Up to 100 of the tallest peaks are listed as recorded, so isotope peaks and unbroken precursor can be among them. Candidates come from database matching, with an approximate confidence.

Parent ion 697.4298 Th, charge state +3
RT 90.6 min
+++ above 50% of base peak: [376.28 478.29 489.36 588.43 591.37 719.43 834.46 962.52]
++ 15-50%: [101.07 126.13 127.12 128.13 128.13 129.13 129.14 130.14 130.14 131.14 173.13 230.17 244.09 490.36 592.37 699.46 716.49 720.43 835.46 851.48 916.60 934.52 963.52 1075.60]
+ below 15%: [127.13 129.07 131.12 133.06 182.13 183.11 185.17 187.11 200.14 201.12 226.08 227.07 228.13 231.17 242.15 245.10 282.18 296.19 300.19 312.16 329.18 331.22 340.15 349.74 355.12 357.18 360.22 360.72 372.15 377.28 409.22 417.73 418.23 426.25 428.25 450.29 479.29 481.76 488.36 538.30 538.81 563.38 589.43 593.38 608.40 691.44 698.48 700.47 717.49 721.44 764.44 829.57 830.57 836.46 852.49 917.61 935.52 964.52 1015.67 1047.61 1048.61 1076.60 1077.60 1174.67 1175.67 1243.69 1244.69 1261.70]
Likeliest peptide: [+229.1629]-TFLQDQLVSLQVLK[+229.1629] 99%
Monoisotopic mass: 2089.2553 Da; Mass error: +5.9 ppm; Neutral mass: 2089.268 Da
Fragment ions: 101.07 imm. Q | 126.13 tag reporter | 127.12 tag reporter | 127.13 tag reporter | 128.13 tag reporter | 128.13 tag reporter | 129.13 tag reporter | 129.14 tag reporter | 130.14 tag reporter | 130.14 tag reporter | 131.14 tag reporter | 173.13 internal SL-CO | 183.11 internal SL-H2O | 187.11 internal VS | 200.14 internal QV-CO | 201.12 internal SL | 228.13 internal QV | 230.17 tag ion | 231.17 tag ion isotope | 242.15 internal LQ | 244.09 internal QD | 245.10 internal QD isotope | 282.18 internal LVS-H2O | 300.19 internal LVS | 329.18 internal SLQ | 331.22 b(1)+ | 357.18 internal LQD | 372.15 internal QDQ | 376.28 y(1)+ | 377.28 y(1)+ isotope | 428.25 internal QLVS | 450.29 a(2)+ | 478.29 b(2)+ | 479.29 b(2)+ isotope | 489.36 y(2)+ | 490.36 y(2)+ isotope | 563.38 a(3)+ | 588.43 y(3)+ | 589.43 y(3)+ isotope | 591.37 b(3)+ | 592.37 b(3)+ isotope | 593.38 b(3)+ 2nd isotope | 691.44 a(4)+ | 698.48 y(4)-H2O+ | 699.46 y(4)-NH3+ | 700.47 y(4)-NH3+ isotope | 716.49 y(4)+ | 717.49 y(4)+ isotope | 719.43 b(4)+ | 720.43 b(4)+ isotope | 721.44 b(4)+ 2nd isotope | 829.57 y(5)+ | 830.57 y(5)+ isotope | 834.46 b(5)+ | 835.46 b(5)+ isotope | 836.46 b(5)+ 2nd isotope | 916.60 y(6)+ | 917.61 y(6)+ isotope | 934.52 a(6)+ | 935.52 a(6)+ isotope | 962.52 b(6)+ | 963.52 b(6)+ isotope | 964.52 b(6)+ 2nd isotope | 1015.67 y(7)+ | 1047.61 a(7)+ | 1048.61 a(7)+ isotope | 1075.60 b(7)+ | 1076.60 b(7)+ isotope | 1077.60 b(7)+ 2nd isotope | 1174.67 b(8)+ | 1175.67 b(8)+ isotope | 1243.69 b(9)-H2O+ | 1244.69 b(9)-H2O+ isotope | 1261.70 b(9)+

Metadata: The origin of the sample is Mus musculus. Sample conditions: material: skeletal muscle. Proteins were cut into peptides with trypsin. Note that the instrument was Q Exactive HF.